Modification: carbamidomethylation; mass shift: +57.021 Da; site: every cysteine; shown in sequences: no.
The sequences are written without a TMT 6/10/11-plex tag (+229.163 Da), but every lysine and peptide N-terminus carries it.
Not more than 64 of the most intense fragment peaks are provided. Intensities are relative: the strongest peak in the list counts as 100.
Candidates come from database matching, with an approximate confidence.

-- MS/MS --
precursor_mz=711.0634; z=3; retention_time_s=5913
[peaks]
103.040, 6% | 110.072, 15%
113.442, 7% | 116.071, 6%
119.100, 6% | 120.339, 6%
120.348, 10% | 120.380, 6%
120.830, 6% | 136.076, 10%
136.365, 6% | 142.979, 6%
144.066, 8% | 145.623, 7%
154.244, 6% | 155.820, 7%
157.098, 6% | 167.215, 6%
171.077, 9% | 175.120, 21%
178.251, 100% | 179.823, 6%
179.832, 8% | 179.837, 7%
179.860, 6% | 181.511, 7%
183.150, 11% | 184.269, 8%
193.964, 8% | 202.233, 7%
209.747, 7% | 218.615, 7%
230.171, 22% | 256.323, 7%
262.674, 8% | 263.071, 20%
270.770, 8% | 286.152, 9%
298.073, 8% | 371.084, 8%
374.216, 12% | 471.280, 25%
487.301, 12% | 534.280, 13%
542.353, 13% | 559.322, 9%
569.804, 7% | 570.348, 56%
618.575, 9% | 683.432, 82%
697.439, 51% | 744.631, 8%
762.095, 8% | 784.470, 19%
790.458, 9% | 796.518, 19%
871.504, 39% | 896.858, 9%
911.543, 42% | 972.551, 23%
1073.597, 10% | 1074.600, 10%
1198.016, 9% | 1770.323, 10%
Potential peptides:
#1 PGSVLIDM(ox)TTSSPLLAQR (0.99)
Molecular formula: C89[13C]4H160N23[15N]O30S | Calculated mass: 2130.1557 Da | Precursor mass error: +5.9 ppm | Matched intensity: 52% | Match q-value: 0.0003
Explained peaks:
- y1, 175.120
- tag ion, 230.171
- int DM(ox), 263.071
- y2-NH3, 286.152
- y3, 374.216
- b3, 471.280
- y4, 487.301
- a4, 542.353
- b4, 570.348
- b5, 683.432
- y6, 697.439
- y7, 784.470
- b6, 796.518
- y8, 871.504
- b7, 911.543
- y9, 972.551
- y10, 1073.597
- y10 M+1, 1074.600

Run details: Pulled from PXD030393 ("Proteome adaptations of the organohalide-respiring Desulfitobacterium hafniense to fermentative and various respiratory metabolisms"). Taxon: Desulfitobacterium hafniense DCB-2. Sample conditions: strain: DCB-2; material: cells; extract: OFF-Gel peptide fraction; fraction: 04. Proteolytic enzyme: trypsin. Measured on Orbitrap Fusion Lumos (HCD).